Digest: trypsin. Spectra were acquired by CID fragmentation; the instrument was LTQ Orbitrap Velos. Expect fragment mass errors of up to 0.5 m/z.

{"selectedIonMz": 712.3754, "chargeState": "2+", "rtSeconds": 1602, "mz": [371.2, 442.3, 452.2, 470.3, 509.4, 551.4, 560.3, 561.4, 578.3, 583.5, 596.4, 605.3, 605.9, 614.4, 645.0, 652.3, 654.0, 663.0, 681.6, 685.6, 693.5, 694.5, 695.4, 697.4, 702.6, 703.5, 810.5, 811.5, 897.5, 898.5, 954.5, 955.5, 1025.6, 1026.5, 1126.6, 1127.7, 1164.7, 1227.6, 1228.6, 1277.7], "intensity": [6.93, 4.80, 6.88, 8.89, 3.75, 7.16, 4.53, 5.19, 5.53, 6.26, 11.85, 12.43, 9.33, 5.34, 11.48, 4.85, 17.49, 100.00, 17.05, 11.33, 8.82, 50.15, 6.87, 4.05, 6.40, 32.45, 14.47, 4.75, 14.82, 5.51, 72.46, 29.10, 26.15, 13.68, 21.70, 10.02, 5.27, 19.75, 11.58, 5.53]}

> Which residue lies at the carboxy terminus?
Lysine (K)

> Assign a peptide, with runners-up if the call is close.
1. VPTTAGSTGTYQIK (confidence 0.99)

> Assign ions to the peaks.
663.0 -> y13 2+; 954.5 -> y9; 703.5 -> parent-H2O 2+; 955.5 -> y9 isotope; 1025.6 -> y10; 1126.6 -> y11; 1227.6 -> y12; 654.0 -> y13-H2O 2+; 897.5 -> y8; 810.5 -> y7; 1026.5 -> y10 isotope; 596.4 -> b7-H2O; 1228.6 -> y12 isotope; 1127.7 -> y11 isotope; 470.3 -> b5; 551.4 -> y4; 452.2 -> b5-H2O; 1277.7 -> b13; 898.5 -> y8 isotope; 1164.7 -> b12; 652.3 -> y5; 442.3 -> a5; 811.5 -> y7 isotope; 697.4 -> b8-H2O; 509.4 -> b6-H2O

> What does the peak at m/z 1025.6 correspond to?
You are looking at y10 at m/z 1025.6, which corresponds to the last 10 residues (AGSTGTYQIK), charge 1+.

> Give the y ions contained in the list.
y4, y5, y7, y8, y9, y10, y11, y12 and y13.